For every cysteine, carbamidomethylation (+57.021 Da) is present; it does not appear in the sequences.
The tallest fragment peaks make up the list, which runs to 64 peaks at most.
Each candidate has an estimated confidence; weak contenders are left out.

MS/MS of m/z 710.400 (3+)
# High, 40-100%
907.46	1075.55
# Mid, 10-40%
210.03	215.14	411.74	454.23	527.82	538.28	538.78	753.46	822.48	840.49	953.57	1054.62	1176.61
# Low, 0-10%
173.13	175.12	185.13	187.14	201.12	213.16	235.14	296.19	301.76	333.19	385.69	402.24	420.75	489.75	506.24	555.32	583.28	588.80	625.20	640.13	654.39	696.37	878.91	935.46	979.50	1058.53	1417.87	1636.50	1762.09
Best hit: IRLGDVVSITPAPNLSYGTR
Conf.: 0.90
Other candidates: -
Intensity explained: 83%
Cleavages seen: 12 of 19
Protein: Transitional endoplasmic reticulum ATPase homolog 1 (cdc-48.1, P54811)
Order taken from the database: I1-D5, P13-N14, S16-Y17, G18-T19
Labelled peaks:
* 175.12 = y1
* 333.19 = y3
* 583.28 = y5
* 696.37 = y6
* 907.46 = y8
* 454.23 = y8++
* 489.75 = y9++
* 1075.55 = y10
* 538.28 = y10++
* 1176.61 = y11
* 588.80 = y11++
* 555.32 = b5
* 654.39 = b6
* 753.46 = b7
* 840.49 = b8
* 420.75 = b8++
* 953.57 = b9
* 1054.62 = b10
* 527.82 = b10++
* 1058.53 = y10-NH3
* 822.48 = b8-H2O
* 411.74 = b8-H2O++
* 173.13 = int. SI-CO
* 187.14 = int. IT-CO
* 201.12 = int. SI
* 215.14 = int. IT
* 538.78 = y10++ M+1

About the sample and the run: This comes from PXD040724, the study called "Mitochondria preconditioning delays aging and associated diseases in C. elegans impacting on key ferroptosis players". The sample was prepared from Caenorhabditis elegans. The sample: material: whole worms; extract: tryptic digest of worm lysate. The protein sample was treated with trypsin for digestion. MS used: Q Exactive.